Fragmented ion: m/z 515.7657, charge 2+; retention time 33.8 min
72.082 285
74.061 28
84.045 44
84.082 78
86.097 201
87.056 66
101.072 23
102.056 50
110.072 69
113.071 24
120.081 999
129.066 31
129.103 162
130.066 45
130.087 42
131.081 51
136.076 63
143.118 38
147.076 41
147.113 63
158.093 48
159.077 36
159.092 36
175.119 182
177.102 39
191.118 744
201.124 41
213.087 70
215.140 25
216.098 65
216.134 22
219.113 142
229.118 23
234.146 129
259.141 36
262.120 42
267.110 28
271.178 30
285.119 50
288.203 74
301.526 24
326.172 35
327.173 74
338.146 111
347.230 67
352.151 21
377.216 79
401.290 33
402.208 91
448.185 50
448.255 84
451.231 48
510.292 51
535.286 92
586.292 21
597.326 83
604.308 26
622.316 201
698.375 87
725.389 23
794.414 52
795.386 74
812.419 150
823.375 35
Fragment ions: Imm-T (74.061), Imm-K-NH3 (84.082), Imm-L/I (86.097), Imm-N (87.056), Imm-F (120.081), y1-H2O (129.103), y1-NH3 (130.087), Imm-Y (136.076), y1 (147.113), a2 (191.118), internal LS (201.124), internal NT (216.098), y2-H2O (216.134), b2 (219.113), y2 (234.146), internal FN (262.120), y3 (347.230), internal TSY (352.151), y4 (510.292), y5 (597.326), y6 (698.375), y7-H2O (794.414), y7-NH3 (795.386), y7 (812.419)
Match: AFNTSYLSK
Confidence in the match: almost certain
Lower-ranked matches: -
Mass error: +3.6 ppm; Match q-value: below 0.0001; Organism: Streptomyces peucetius; Measured neutral mass: 1029.517 Da
Another precursor seems to contribute: AEHIWEGVSSATTR (3+, m/z 515.26): y1 (175.119), b3 (338.146), y3 (377.216), y4 (448.255), b4 (451.231), y5 (535.286), y6 (622.316), b7 (823.375)

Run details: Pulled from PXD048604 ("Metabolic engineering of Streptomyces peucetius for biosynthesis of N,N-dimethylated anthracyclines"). The biological source of the sample is Streptomyces peucetius subsp. caesius. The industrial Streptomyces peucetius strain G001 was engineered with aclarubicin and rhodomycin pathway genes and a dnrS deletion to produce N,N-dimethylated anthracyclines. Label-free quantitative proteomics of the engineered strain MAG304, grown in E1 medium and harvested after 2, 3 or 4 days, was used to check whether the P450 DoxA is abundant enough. Peptides were generated by digestion with trypsin. Instrument used: Q Exactive HF. Fragmentation used: HCD.